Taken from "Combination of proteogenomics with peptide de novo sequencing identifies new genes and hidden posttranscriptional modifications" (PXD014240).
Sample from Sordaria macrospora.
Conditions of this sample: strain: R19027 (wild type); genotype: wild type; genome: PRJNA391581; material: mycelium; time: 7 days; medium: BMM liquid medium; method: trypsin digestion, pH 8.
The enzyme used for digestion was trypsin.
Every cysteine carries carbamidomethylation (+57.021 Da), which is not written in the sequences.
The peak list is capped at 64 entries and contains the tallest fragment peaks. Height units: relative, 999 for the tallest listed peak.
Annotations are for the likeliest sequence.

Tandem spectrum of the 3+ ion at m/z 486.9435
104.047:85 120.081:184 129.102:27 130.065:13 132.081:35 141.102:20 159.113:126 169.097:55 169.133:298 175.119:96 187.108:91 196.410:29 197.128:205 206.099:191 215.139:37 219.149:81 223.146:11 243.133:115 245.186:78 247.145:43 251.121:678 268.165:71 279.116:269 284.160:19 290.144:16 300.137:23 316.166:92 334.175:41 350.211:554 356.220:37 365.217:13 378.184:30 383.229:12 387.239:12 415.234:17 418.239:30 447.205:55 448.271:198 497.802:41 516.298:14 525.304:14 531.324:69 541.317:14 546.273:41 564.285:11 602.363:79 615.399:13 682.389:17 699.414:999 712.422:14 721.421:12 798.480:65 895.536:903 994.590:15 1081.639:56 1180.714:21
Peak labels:
- y6, 699.414
- y8, 895.536
- a2, 251.121
- y6++, 350.211
- int. VP-CO, 169.133
- b2, 279.116
- int. VP, 197.128
- y8++, 448.271
- immonium F, 120.081
- int. VS-CO, 159.113
- y1, 175.119
- int. FVS-H2O, 316.166
- int. VS, 187.108
- int. FV-CO, 219.149
- y5, 602.363
- int. VPA, 268.165
- y4, 531.324
- y7, 798.480
- y10, 1081.639
- b4-H2O, 447.205
- int. PA, 169.097
- int. FV, 247.145
- b5-H2O, 546.273
- int. FVS, 334.175
- y9++, 497.802
- y3, 418.239
- b3, 378.184
- y11, 1180.714
- int. PA-CO, 141.102
- int. SVP, 284.160
- y6-NH3, 682.389
- y2, 290.144
- y9, 994.590
- y10++, 541.317
- int. PALKD, 525.304
- int. PVPA, 365.217
- int. VSVP, 383.229
- b5, 564.285
Best hit: MFVSVPVPALKDR
Chance of being right: 99%
Theoretical neutral mass: 1457.8065 Da; Mass error: +1.5 ppm; Share of listed intensity explained: 88%; Protein's organism: Sordaria macrospora; Measured neutral mass: 1457.809 Da; Stretches of unproven order: M1-F2